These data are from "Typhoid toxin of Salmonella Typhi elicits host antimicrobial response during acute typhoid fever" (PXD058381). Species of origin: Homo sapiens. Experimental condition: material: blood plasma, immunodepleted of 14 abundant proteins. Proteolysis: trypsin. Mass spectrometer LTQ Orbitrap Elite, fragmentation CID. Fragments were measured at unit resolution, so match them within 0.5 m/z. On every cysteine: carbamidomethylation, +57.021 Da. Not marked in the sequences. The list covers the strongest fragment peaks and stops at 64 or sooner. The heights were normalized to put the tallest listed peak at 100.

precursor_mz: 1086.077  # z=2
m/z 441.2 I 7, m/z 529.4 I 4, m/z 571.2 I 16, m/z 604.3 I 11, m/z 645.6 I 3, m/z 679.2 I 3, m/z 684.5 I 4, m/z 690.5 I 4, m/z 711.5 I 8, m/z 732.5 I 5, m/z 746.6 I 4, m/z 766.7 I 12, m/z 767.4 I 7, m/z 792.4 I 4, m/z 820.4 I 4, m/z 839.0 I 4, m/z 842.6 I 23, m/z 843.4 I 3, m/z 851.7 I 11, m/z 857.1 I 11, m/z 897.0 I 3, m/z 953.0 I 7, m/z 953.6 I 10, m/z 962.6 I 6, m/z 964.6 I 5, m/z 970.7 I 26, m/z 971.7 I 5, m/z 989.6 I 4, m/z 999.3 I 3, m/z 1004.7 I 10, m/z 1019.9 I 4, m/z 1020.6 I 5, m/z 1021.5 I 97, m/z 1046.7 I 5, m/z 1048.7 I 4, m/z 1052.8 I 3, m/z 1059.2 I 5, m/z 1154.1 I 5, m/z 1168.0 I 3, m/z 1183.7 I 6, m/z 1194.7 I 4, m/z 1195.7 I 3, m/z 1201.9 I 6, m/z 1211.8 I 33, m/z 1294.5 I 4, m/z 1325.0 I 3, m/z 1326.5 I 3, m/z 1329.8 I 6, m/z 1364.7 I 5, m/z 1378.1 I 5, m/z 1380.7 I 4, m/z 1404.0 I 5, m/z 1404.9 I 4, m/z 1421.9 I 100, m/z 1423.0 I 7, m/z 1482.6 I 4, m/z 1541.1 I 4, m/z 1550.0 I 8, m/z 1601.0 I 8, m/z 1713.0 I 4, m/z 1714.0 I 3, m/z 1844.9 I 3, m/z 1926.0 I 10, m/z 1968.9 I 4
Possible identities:
1) ENSQYQPIKLQGTLPVEAR [very high]
PTMs: none
Calculated mass: 2170.1382 Da
Matched intensity: 73%
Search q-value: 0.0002
Neutral mass: 2170.139 Da
Order not fixed by the main ion series: S3-Q4, K9-L10, G12-T13, P15-E17, A18-R19
Assignments:
m/z 441.2 I 7 = b4-H2O, m/z 529.4 I 4 = none, m/z 571.2 I 16 = y5, m/z 604.3 I 11 = b5-H2O, m/z 645.6 I 3 = none, m/z 679.2 I 3 = none, m/z 684.5 I 4 = y6, m/z 690.5 I 4 = none, m/z 711.5 I 8 = y13²⁺, m/z 732.5 I 5 = b6-H2O, m/z 746.6 I 4 = none, m/z 766.7 I 12 = y14-H2O²⁺, m/z 767.4 I 7 = none, m/z 792.4 I 4 = none, m/z 820.4 I 4 = none, m/z 839.0 I 4 = none, m/z 842.6 I 23 = y8, m/z 843.4 I 3 = none, m/z 851.7 I 11 = none, m/z 857.1 I 11 = y15²⁺, m/z 897.0 I 3 = none, m/z 953.0 I 7 = none, m/z 953.6 I 10 = y9-NH3, m/z 962.6 I 6 = none, m/z 964.6 I 5 = y17²⁺, m/z 970.7 I 26 = y9, m/z 971.7 I 5 = y9 13C, m/z 989.6 I 4 = none, m/z 999.3 I 3 = none, m/z 1004.7 I 10 = none, m/z 1019.9 I 4 = none, m/z 1020.6 I 5 = none, m/z 1021.5 I 97 = y18²⁺, m/z 1046.7 I 5 = none, m/z 1048.7 I 4 = none, m/z 1052.8 I 3 = none, m/z 1059.2 I 5 = none, m/z 1154.1 I 5 = none, m/z 1168.0 I 3 = none, m/z 1183.7 I 6 = b10-H2O, m/z 1194.7 I 4 = y11-NH3, m/z 1195.7 I 3 = y11-NH3 13C, m/z 1201.9 I 6 = none, m/z 1211.8 I 33 = y11, m/z 1294.5 I 4 = none, m/z 1325.0 I 3 = y12, m/z 1326.5 I 3 = none, m/z 1329.8 I 6 = b11, m/z 1364.7 I 5 = none, m/z 1378.1 I 5 = none, m/z 1380.7 I 4 = none, m/z 1404.0 I 5 = y13-H2O, m/z 1404.9 I 4 = none, m/z 1421.9 I 100 = y13, m/z 1423.0 I 7 = y13 13C, m/z 1482.6 I 4 = none, m/z 1541.1 I 4 = none, m/z 1550.0 I 8 = y14, m/z 1601.0 I 8 = b14, m/z 1713.0 I 4 = y15, m/z 1714.0 I 3 = y15 13C, m/z 1844.9 I 3 = none, m/z 1926.0 I 10 = b17, m/z 1968.9 I 4 = none